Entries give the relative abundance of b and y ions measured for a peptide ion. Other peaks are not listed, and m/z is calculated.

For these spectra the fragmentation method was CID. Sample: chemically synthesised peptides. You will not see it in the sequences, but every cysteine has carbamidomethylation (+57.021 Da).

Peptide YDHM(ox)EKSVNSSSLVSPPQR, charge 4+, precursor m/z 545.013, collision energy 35
175.119 45 y1
200.619 8 y3++
249.145 171 y4++
274.115 13 b6+++
279.098 9 b2
282.100 6 b4++
292.661 263 y5++
303.125 31 b7+++
303.178 31 y2
336.148 7 b8+++
342.195 78 y6++
374.162 28 b9+++
398.737 54 y7++
400.230 175 y3
403.173 32 b10+++
410.668 54 b6++
416.156 33 b3
432.184 34 b11+++
442.253 61 y8++
454.184 52 b7++
461.194 41 b12+++
485.769 36 y9++
497.283 573 y4
498.889 205 b13+++
503.719 77 b8++
529.285 229 y10++
531.912 939 b14+++
538.953 555 y15+++
560.923 799 b15+++
563.192 29 b4
584.315 700 y5
586.307 72 y11++
593.274 63 b16+++
625.625 51 b17+++
633.651 90 y17+++
635.841 40 y12++
647.772 190 b11++
668.311 117 b18+++
671.993 72 y18+++
679.357 45 y13++
683.383 208 y6
691.288 262 b12++
692.234 67 b5
743.405 80 y14++
747.830 999 b13++
796.468 24 y7
797.364 719 b14++
807.926 15 y15++
820.329 14 b6
840.880 213 b15++
881.444 5 y16++
883.500 11 y8
889.407 18 b16++
907.361 6 b7
1006.430 2 b8
1120.473 5 b9
1270.675 3 y12

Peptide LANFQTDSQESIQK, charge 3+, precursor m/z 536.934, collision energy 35
185.128 146 b2
238.147 11 y4++
275.171 127 y2
299.171 96 b3
302.669 17 y5++
366.698 168 y6++
388.255 55 y3
410.214 357 y7++
446.240 204 b4
467.727 150 y8++
475.287 396 y4
518.251 999 y9++
574.298 597 b5
582.281 244 y10++
604.330 807 y5
655.815 172 y11++
675.346 168 b6
712.836 456 y12++
732.389 513 y6
790.373 295 b7
819.421 198 y7
877.405 85 b8
934.448 59 y8
1005.464 17 b9
1035.495 24 y9
1134.506 4 b10
1163.554 4 y10
1334.622 10 b12

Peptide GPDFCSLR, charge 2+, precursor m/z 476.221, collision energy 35
155.081 86 b2
175.119 78 y1
268.136 5 y4++
270.108 346 b3
288.203 70 y2
341.671 14 y5++
375.235 369 y3
399.184 65 y6++
417.177 240 b4
447.711 431 y7++
535.266 999 y4
577.208 121 b5
664.240 31 b6
682.334 682 y5
777.324 50 b7
797.361 654 y6

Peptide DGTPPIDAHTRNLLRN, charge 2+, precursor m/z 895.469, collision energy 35
289.162 1 y2
371.156 2 b4
402.246 3 y3
468.209 1 b5
503.235 13 b10++
512.294 3 y8++
515.330 7 y4
547.812 290 y9++
581.286 7 b11++
581.293 7 b6
605.326 9 y10++
629.373 11 y5
638.307 2 b12++
661.868 1 y11++
696.320 20 b7
710.394 3 y12++
751.392 26 b14++
758.921 56 y13++
767.357 3 b8
785.474 5 y6
809.445 21 y14++
829.442 324 b15++
837.955 999 y15++
886.522 268 y7
904.416 2 b9
1005.464 3 b10
1023.581 1 y8
1094.618 33 y9
1161.565 6 b11
1209.645 2 y10
1275.608 2 b12
1322.729 1 y11
1388.692 3 b13
1419.781 1 y12
1501.776 1 b14

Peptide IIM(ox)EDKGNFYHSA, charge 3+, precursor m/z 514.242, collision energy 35
177.087 3 y2
227.175 61 b2
239.108 1 y4++
312.642 4 y5++
314.146 6 y3
374.211 22 b3
398.175 5 y7++
402.202 3 b7++
459.223 17 b8++
462.222 14 y8++
477.209 47 y4
503.253 22 b4
532.758 5 b9++
584.257 56 y10++
614.289 7 b10++
618.280 7 b5
624.278 21 y5
657.775 999 y11++
682.819 19 b11++
714.317 134 y12++
726.335 1 b12++
738.321 1 y6
746.375 3 b6
795.342 7 y7
803.397 2 b7
917.440 3 b8
923.437 3 y8
1038.464 2 y9
1064.508 1 b9
1167.506 1 y10
1227.571 1 b10

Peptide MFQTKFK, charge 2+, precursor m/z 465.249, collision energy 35
147.113 42 y1
262.166 3 y4++
279.116 285 b2
294.181 150 y2
318.662 7 b5++
326.195 22 y5++
392.197 1 b6++
399.729 290 y6++
407.175 104 b3
422.276 81 y3
508.222 80 b4
523.324 392 y4
636.317 47 b5
651.382 999 y5
783.386 118 b6
798.451 386 y6

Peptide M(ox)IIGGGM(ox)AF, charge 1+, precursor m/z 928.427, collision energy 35
261.127 3 b2
374.211 39 b3
384.159 26 y3
431.232 21 b4
441.180 32 y4
488.254 33 b5
498.202 50 y5
545.275 82 b6
555.223 684 y6
668.307 681 y7
692.311 416 b7
763.348 999 b8
781.391 25 y8

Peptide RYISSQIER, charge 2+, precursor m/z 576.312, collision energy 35
175.119 304 y1
304.162 58 y2
304.164 58 b5++
320.172 39 b2
360.188 2 y6++
368.193 6 b6++
417.246 49 y3
424.735 7 b7++
433.256 107 b3
489.256 8 b8++
520.288 83 b4
545.304 61 y4
607.320 88 b5
632.336 79 y5
719.368 267 y6
735.378 431 b6
832.452 380 y7
848.462 349 b7
977.505 999 b8
995.516 681 y8

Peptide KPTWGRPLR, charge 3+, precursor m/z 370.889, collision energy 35
113.581 7 b2++
164.105 1 b3++
175.119 999 y1
193.132 73 y3++
226.155 306 b2
257.145 50 b4++
271.182 31 y4++
285.655 15 b5++
288.203 76 y2
299.693 337 y5++
327.203 34 b3
363.706 200 b6++
385.256 690 y3
392.732 767 y6++
412.232 27 b7++
468.774 230 b8++
491.783 954 y8++
513.282 30 b4
541.357 14 y4
570.303 169 b5
598.378 148 y5
784.458 16 y6
885.505 6 y7

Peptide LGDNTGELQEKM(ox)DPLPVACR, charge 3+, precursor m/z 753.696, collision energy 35
286.140 28 b3
301.658 79 y5++
335.150 13 y2
358.200 4 y6++
400.183 19 b4
406.187 102 y3
406.726 102 y7++
464.239 15 y8++
501.230 39 b5
505.255 47 y4
537.757 19 y9++
558.252 14 b6
593.291 8 b11++
601.805 109 y10++
602.308 999 y5
666.326 133 y11++
666.809 133 b12++
687.294 63 b7
715.392 236 y6
724.322 571 b13++
730.355 137 y12++
772.849 37 b14++
786.897 176 y13++
800.378 28 b8
812.445 603 y7
829.391 262 b15++
851.419 94 y14++
877.917 11 b16++
879.929 556 y15++
927.451 141 b17++
927.472 141 y8
928.437 52 b9
930.453 254 y16++
962.970 5 b18++
987.475 132 y17++
1044.988 142 y18++
1057.480 38 b10
1073.499 184 y19++
1074.507 62 y9
1185.575 38 b11
1202.602 7 y10
1331.645 4 y11
1332.610 6 b12
1447.637 49 b13
1544.690 3 b14
1657.774 8 b15

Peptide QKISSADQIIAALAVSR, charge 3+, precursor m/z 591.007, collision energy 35
175.119 50 y1
181.113 6 y3++
229.142 15 b4++
257.161 40 b2
262.151 230 y2
273.174 12 y5++
308.177 17 b6++
308.692 17 y6++
344.211 43 y7++
361.219 871 y3
365.690 20 b7++
370.245 64 b3
400.753 143 y8++
429.719 138 b8++
432.257 999 y4
457.277 107 b4
457.295 107 y9++
486.261 541 b9++
521.324 108 y10++
542.803 407 b10++
544.309 243 b5
545.341 666 y5
578.322 866 b11++
578.838 866 y11++
613.841 324 b12++
614.356 353 y12++
615.346 56 b6
616.378 642 y6
670.383 900 b13++
687.415 865 y7
701.388 74 y14++
705.901 997 b14++
730.373 82 b7
755.435 597 b15++
757.930 72 y15++
798.951 543 b16++
800.499 734 y8
858.432 106 b8
913.583 61 y9
971.516 192 b9
1041.641 12 y10
1084.600 26 b10
1155.637 16 b11
1156.668 7 y11
1226.674 11 b12
1227.706 14 y12
1401.770 1 y14
1410.795 1 b14